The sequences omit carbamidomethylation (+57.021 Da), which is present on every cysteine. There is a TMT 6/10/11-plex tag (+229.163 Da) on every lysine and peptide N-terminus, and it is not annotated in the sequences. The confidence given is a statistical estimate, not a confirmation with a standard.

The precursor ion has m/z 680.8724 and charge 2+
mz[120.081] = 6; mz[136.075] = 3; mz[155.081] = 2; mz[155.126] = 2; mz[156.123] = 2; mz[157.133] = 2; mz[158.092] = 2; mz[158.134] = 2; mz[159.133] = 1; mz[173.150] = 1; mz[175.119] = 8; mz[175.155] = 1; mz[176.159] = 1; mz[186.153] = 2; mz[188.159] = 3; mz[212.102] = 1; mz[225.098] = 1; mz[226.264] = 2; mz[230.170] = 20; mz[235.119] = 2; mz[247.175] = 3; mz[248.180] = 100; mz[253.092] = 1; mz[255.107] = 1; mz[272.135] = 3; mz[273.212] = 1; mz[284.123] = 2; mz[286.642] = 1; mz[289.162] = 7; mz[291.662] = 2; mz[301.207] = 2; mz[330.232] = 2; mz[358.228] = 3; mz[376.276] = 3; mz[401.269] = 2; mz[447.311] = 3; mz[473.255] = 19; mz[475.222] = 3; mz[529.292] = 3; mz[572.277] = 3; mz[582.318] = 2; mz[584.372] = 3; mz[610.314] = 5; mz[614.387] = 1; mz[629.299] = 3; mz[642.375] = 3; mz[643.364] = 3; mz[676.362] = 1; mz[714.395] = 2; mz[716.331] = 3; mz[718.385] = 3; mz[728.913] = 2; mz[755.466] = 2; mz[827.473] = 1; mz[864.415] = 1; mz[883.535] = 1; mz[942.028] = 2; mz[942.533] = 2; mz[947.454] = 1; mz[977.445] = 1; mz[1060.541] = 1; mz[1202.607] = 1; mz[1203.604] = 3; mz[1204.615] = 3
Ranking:
  AINDAISQSGR - 0.90
Molecular formula: C53[13C]4H98N17[15N]O20
Bond coverage: 6 of 10
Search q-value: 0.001
Taxon: Homo sapiens
Observed mass: 1359.730 Da
Order not shown by the fragments: N3-D4, S7-G10
Assignments:
- y1-NH3, 158.09
- y1, 175.12
- tag ion, 230.17
- a1, 273.21
- b1, 301.21
- b4, 643.36
- b5, 714.40
- y7, 718.39
- b6, 827.47
- y9, 947.45
- y10, 1060.54

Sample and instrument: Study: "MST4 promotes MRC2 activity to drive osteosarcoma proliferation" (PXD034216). Sampled organism(s): Homo sapiens. Sample conditions: strain: SaOS-2; material: osteosarcoma cells; tmt mix: MST4 overexpression and empty vector control, three replicates each. The protein sample was treated with trypsin for digestion. Acquired on Orbitrap Fusion with HCD.